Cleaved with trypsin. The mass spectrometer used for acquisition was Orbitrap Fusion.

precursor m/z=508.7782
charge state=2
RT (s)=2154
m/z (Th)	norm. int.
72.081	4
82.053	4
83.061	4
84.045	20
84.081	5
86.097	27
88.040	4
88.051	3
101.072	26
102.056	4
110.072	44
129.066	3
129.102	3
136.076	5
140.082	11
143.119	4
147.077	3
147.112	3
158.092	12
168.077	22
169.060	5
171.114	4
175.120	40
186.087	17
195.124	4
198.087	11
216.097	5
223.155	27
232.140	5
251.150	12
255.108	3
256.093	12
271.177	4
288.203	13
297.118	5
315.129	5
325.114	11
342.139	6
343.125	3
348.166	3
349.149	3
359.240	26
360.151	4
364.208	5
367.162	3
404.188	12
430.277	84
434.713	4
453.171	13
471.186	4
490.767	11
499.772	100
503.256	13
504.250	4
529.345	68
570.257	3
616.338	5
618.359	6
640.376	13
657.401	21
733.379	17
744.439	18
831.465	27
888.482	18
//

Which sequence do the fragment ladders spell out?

The 2+ precursor at m/z 508.7782 corresponds to a neutral mass of 1015.542 Da.

y ladder, starting at 19.018 for water plus a proton, read from the C-terminus:
y1 175.120: +156.102 = R
y2 288.203: +113.083 = L/I
y3 359.240: +71.037 = A
y4 430.277: +71.037 = A
y5 529.345: +99.068 = V
y6 657.401: +128.056 = Q
y7 744.439: +87.038 = S
y8 831.465: +87.026 = S
y9 888.482: +57.017 = G
MH+ minus the last y ion: 128.07 = Q

b series from the N-terminal end, starting value H+ (1.007):
b2 186.087: +185.080 = a mass that would fit A + N, or G + Q
b4 360.151: +174.064 = a mass that would fit A + C, or S + S

Peptide match QGSSQVAALR; calc. mass 1015.541 Da. Telling L from I takes more than these masses.

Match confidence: 0.99
Ions assigned:
m/z 72.081: V immonium
m/z 84.045: Q-NH3 immonium
m/z 86.097: L/I immonium
m/z 101.072: a(1)
m/z 143.119: internal-VA-CO
m/z 158.092: a(2)
m/z 168.077: b(2)-H2O
m/z 169.060: b(2)-NH3
m/z 171.114: internal-VA
m/z 175.120: y(1)
m/z 186.087: b(2)
m/z 198.087: internal-SQ-H2O
m/z 216.097: internal-SQ
m/z 255.108: b(3)-H2O
m/z 256.093: b(3)-NH3
m/z 271.177: y(2)-NH3
m/z 288.203: y(2)
m/z 342.139: b(4)-H2O
m/z 343.125: b(4)-NH3
m/z 359.240: y(3)
m/z 360.151: b(4)
m/z 364.208: y(7)-NH3++
m/z 430.277: y(4)
m/z 471.186: b(5)-NH3
m/z 499.772: precursor-H2O++
m/z 529.345: y(5)
m/z 570.257: b(6)-NH3
m/z 640.376: y(6)-NH3
m/z 657.401: y(6)
m/z 744.439: y(7)
m/z 831.465: y(8)
m/z 888.482: y(9)